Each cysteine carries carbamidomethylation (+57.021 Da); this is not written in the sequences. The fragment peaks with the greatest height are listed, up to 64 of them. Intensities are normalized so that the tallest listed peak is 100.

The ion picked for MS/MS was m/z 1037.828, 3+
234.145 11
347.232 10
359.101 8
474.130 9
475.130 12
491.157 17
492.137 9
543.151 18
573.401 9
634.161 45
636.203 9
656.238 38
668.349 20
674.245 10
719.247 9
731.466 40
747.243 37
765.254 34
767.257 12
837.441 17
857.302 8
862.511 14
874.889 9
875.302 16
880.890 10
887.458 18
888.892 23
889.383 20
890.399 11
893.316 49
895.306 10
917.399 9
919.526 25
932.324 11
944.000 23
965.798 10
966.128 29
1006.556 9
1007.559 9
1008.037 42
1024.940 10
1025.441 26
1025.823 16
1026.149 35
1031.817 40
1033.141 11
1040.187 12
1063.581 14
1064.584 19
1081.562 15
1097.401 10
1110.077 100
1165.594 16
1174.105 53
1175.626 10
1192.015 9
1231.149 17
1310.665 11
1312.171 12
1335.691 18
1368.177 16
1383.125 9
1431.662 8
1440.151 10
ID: ESCDCLQGFQLTHSLGGGTGSGMGTLLISK, probability 50%; or ESCDCLQGFQLTHSLGGGTGSGMGTLIISK, probability 50%
Measured neutral mass: 3110.462 Da
Peaks accounted for for the first candidate:
234.15 → y2
347.23 → y3
359.10 → b3-H2O
474.13 → b4-H2O
492.14 → b4
573.40 → y5
634.16 → b5-H2O
668.35 → y15++
731.47 → y7
747.24 → b6-H2O
765.25 → b6
862.51 → y8
875.30 → b7-H2O
887.46 → y19++
888.89 → b15++
893.32 → b7
917.40 → b16++
919.53 → y9
932.32 → b8-H2O
944.00 → y20++
965.80 → y28+++
966.13 → y28+++ 13C
1006.56 → y10
1007.56 → y10 13C
1008.04 → y21++
1024.94 → b19++
1031.82 → p-H2O+++
1063.58 → y11
1081.56 → y22++
1097.40 → b9
1110.08 → y23++
1165.59 → y24-NH3++
1174.11 → y24++
1310.67 → y26++
1335.69 → y15
1368.18 → y27++
1383.13 → b27++

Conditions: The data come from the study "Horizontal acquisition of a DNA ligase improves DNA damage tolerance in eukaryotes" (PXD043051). The sample was prepared from Adineta vaga. Recorded for this sample: material: whole animal soluble protein extract. Digestion: trypsin. The peptides were measured on timsTOF Pro.